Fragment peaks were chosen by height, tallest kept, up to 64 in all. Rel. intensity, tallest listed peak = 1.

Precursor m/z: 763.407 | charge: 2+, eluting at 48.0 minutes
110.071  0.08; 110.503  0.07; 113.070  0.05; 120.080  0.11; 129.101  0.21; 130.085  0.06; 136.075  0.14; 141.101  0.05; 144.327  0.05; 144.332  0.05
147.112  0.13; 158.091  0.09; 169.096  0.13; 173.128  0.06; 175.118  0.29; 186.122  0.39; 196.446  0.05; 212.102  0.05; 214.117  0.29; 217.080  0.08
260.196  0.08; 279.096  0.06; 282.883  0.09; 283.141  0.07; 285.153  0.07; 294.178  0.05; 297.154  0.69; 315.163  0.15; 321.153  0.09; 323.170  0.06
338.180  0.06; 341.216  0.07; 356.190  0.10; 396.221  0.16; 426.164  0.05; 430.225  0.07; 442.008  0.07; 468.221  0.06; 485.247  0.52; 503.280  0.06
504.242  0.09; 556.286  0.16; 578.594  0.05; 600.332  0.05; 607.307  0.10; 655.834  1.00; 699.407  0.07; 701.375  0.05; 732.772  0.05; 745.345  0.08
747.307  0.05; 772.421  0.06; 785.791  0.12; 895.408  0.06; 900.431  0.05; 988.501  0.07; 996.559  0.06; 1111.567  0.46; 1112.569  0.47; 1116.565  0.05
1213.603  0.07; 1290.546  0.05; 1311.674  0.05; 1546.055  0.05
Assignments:
y1: 175.12
y9: 988.50
b3: 297.15
b4: 396.22
y1-NH3: 158.09
y11-H2O: 1112.57
ID: QPAVAAGRPVDTTSR
Chance of being right: 55%
Could also be: PAKSSSGVAAGRSGHR as its M+1 isotope 35%

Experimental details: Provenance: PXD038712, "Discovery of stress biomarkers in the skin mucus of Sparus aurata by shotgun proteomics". Sample origin: Sparus aurata. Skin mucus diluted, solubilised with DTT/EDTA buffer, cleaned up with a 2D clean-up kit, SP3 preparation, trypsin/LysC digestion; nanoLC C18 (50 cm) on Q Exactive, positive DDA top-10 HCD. The enzyme used for digestion was trypsin. The peptides were measured on Q Exactive.